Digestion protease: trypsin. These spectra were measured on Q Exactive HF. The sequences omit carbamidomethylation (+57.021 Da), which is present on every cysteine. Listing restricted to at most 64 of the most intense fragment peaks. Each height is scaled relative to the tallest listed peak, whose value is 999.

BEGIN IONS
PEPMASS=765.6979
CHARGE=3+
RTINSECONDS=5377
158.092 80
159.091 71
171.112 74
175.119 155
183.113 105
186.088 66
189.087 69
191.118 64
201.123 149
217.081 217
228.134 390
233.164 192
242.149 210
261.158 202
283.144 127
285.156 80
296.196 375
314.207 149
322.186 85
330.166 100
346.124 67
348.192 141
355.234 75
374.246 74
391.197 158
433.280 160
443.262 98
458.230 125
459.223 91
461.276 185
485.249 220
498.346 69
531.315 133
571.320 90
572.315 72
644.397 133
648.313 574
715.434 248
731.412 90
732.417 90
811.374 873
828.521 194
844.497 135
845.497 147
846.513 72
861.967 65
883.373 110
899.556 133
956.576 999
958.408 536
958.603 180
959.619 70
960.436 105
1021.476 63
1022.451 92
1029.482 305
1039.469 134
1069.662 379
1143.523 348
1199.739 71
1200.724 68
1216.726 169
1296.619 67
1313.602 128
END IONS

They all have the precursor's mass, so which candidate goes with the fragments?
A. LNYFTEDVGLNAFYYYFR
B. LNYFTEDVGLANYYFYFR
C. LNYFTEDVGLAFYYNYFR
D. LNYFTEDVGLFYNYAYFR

A, i.e. LNYFTEDVGLNAFYYYFR. Series b and y, matched ions: 11 for A, 8 for B, 8 for C and 8 for D.

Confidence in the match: 0.99
What each peak is: y1 = 175.119, y2 = 322.186, y3 = 485.249, y4 = 648.313, y5 = 811.374, y7 = 1029.482, y8 = 1143.523, b2 = 228.134, b3 = 391.197, b7 = 883.373, b9 = 1039.469, y1-NH3 = 158.092, b9-NH3 = 1022.451, GLN internal = 285.156, TED internal = 346.124
Likely interfering peptide: LSLFIGAIAIGDLVK [z=2] - b2 = 201.123, b3 = 314.207, b4 = 461.276, y5 = 531.315, y6 = 644.397, y7 = 715.434, y8 = 828.521, y9 = 899.556, y10 = 956.576, y11 = 1069.662, y12 = 1216.726